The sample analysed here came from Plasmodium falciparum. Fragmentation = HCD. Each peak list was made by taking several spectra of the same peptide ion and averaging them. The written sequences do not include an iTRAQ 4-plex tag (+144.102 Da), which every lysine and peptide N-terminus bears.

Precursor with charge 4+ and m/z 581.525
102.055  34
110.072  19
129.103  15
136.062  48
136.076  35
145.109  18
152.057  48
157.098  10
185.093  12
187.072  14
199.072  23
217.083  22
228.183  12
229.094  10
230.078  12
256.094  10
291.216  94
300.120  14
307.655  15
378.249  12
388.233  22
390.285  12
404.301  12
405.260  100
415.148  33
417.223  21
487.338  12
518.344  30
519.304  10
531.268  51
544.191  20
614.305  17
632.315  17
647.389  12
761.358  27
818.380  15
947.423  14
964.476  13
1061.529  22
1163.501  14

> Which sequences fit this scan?
GSQNTEGESEVPSDDEINK
How sure: 0.99

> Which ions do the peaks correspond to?
  102.055 imm. E
  145.109 tag ion
  157.098 PS-CO internal
  185.093 PS internal
  187.072 EG internal
  199.072 ES-H2O internal
  217.083 ES internal
  291.216 y1
  300.120 PSD internal
  388.233 y2-NH3
  405.260 y2
  415.148 PSDD internal
  417.223 b3
  518.344 y3
  531.268 b4
  544.191 PSDDE internal
  614.305 b5-H2O
  632.315 b5
  647.389 y4
  761.358 b6
  818.380 b7
  947.423 b8
  964.476 y7
  1061.529 y8
  1163.501 b10

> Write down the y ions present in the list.
y1, y2, y3, y4, y7 and y8.

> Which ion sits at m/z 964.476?
m/z 964.476 is labelled y7, which refers to the last 7 residues (SDDEINK), charge 1+.

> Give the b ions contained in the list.
b3, b4, b5, b6, b7, b8 and b10.